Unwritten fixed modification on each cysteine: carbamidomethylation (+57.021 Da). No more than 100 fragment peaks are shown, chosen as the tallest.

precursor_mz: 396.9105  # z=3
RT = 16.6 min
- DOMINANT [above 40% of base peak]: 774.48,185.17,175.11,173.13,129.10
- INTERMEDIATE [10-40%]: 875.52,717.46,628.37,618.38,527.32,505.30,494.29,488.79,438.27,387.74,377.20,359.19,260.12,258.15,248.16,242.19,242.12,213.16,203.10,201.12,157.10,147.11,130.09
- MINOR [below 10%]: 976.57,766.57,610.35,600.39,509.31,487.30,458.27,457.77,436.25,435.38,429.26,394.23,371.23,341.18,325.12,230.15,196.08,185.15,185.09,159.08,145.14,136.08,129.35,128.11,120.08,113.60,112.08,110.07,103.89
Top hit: LVTTGVLKQ[+0.9840]TK - 99%
Mods: deamidation on Q9
Formula: C53H97N13O17
Theoretical neutral mass: 1187.7125 Da
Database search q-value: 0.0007
Protein match: Histone H1.0 (H1-0, P07305)
Observed mass: 1187.710 Da
Residues the ladder does not order: L1-V2
Peak assignments: y1-H2O 129.10, y1-NH3 130.09, y1 147.11, internal GV 157.10, internal TG 159.08, internal VT-CO 173.13, internal TT-CO 175.11, internal TT-H2O 185.09, a2 185.17, internal VT 201.12, internal TT 203.10, b2 213.16, y2-H2O 230.15, internal TTG-H2O 242.12, internal LK 242.19, y2 248.16, internal KQ[+0.9840] 258.15, internal TTG 260.12, y3-H2O 359.19, internal LKQ[+0.9840] 371.23, y3 377.20, y7 2+ 387.74, y8-H2O 2+ 429.26, y8 2+ 438.27, y9 2+ 488.79, y4 505.30, y5 618.38, y6 717.46, y7 774.48, y8 875.52, y9 976.57

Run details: The specimen is from Homo sapiens. The sample: strain: HepG2; material: cell lysate; extract: biotinylated RNA probe streptavidin pull-down; fraction: gel band 06. Protein cleavage by trypsin. Instrument used: Orbitrap Fusion Lumos.